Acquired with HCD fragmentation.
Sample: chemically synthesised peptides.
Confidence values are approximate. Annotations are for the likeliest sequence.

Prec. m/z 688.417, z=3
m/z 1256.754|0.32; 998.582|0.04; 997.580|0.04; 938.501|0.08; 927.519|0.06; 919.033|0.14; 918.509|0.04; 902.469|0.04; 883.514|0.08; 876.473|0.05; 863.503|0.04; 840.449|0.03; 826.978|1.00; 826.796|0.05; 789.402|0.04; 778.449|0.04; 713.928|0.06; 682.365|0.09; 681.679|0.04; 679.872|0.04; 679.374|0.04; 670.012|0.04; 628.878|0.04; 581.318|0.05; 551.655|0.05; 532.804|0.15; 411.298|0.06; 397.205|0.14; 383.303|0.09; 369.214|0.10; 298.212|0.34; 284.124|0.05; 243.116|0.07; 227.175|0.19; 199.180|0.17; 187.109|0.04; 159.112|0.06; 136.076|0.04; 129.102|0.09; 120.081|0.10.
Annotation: 826.978 y15++, 298.212 b3+, 1256.754 y11+, 227.175 b2+, 199.180 a2+, 397.205 int. IPEG, 919.033 y17++, 383.303 a4+, 129.102 y1-H2O+, 883.514 y16++, 411.298 b4+, 713.928 y13++, 284.124 int. PEG, 778.449 y14++, 628.878 y11++
Best candidate: LIAIPEGIPIETKILDLSK - 90%
Elemental formula: C96H167N21O28
Matched intensity: 67%